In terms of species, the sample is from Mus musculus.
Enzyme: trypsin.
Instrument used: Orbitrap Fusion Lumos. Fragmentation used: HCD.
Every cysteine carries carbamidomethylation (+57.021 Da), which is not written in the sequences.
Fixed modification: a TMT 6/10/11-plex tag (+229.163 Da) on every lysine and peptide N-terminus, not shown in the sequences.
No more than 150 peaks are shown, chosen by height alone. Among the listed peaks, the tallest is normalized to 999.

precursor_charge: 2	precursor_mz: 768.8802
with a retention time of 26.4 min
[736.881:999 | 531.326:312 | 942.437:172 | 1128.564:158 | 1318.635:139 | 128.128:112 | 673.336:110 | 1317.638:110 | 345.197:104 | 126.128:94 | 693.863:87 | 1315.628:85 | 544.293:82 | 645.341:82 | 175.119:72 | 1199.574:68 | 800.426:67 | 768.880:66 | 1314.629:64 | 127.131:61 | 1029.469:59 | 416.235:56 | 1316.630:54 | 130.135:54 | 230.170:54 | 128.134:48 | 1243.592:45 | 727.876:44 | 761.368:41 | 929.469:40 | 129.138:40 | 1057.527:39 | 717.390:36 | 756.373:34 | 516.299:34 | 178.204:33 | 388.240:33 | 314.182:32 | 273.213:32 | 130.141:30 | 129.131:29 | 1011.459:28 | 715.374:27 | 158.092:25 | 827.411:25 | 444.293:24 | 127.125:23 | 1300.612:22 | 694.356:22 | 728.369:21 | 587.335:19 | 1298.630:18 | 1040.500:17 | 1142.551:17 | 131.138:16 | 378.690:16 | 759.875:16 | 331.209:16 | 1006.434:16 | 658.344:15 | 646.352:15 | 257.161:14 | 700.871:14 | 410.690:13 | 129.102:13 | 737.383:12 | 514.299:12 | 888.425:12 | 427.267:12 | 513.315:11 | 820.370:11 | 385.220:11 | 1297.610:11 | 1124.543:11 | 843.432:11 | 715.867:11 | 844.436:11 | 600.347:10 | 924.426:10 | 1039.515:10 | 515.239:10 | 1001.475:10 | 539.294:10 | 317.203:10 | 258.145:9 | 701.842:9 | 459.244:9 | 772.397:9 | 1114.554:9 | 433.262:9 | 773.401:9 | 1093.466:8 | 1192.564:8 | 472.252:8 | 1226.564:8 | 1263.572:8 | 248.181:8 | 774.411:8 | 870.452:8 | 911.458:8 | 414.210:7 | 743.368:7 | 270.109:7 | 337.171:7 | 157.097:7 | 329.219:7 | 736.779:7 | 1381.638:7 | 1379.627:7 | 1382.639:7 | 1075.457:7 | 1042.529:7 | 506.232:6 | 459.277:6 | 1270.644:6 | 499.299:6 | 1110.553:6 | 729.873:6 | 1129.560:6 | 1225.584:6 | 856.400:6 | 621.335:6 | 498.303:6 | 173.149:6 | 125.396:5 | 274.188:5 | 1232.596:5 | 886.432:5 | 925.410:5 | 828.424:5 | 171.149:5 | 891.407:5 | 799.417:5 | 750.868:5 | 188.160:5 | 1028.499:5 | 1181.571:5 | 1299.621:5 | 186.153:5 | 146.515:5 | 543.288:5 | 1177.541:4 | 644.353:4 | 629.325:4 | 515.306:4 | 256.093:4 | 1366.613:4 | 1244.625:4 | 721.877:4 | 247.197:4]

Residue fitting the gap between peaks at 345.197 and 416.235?
The gap comes to 71.038. The residue that fits is alanine (A), residue mass 71.037.

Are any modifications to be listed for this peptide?
Yes; oxidation on M5.

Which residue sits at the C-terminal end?
The residue is arginine (R).

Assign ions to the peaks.
126.128 -> reporter ion, 127.125 -> reporter ion, 127.131 -> reporter ion, 128.128 -> reporter ion, 128.134 -> reporter ion, 129.131 -> reporter ion, 129.138 -> reporter ion, 130.135 -> reporter ion, 130.141 -> reporter ion, 131.138 -> reporter ion, 158.092 -> y(1)-NH3, 175.119 -> y(1), 230.170 -> tag ion, 257.161 -> y(2)-NH3, 258.145 -> int SLG, 274.188 -> y(2), 314.182 -> y(3)-NH3, 317.203 -> a(1), 331.209 -> y(3), 345.197 -> b(1), 388.240 -> a(2), 416.235 -> b(2), 427.267 -> y(4)-NH3, 444.293 -> y(4), 513.315 -> y(5)-H2O, 514.299 -> y(5)-NH3, 515.306 -> y(5)-NH3 13C, 516.299 -> a(3), 531.326 -> y(5), 544.293 -> b(3), 629.325 -> y(6)-NH3, 645.341 -> a(4), 646.352 -> y(6), 673.336 -> b(4), 717.390 -> y(7), 736.881 -> parent-CH4SO 2+, 737.383 -> parent-CH4SO 2+ 13C, 756.373 -> b(5)-CH4SO, 759.875 -> parent-H2O 2+, 768.880 -> parent 2+, 800.426 -> y(8)-CH4SO, 820.370 -> b(5), 827.411 -> b(6)-CH4SO, 891.407 -> b(6), 929.469 -> y(9)-CH4SO, 942.437 -> b(7)-CH4SO, 1006.434 -> b(7), 1029.469 -> b(8)-CH4SO, 1057.527 -> y(10)-CH4SO, 1075.457 -> b(8)-H2O, 1093.466 -> b(8), 1128.564 -> y(11)-CH4SO, 1129.560 -> y(11)-CH4SO 13C, 1142.551 -> b(9)-CH4SO, 1192.564 -> y(11), 1199.574 -> b(10)-CH4SO, 1263.572 -> b(10)

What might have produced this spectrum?
  DAQEM(+15.99)ADSLGVR (99%)

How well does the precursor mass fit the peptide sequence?
Since the calculated m/z is 768.8799, the error works out to +0.4 ppm.

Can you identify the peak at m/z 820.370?
The peak at m/z 820.370 is assigned to b(5), which represents the first 5 residues (DAQEM), charge 1+.

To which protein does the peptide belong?
Eukaryotic translation initiation factor 5B (Eif5b, Q05D44), residues 1040 to 1051.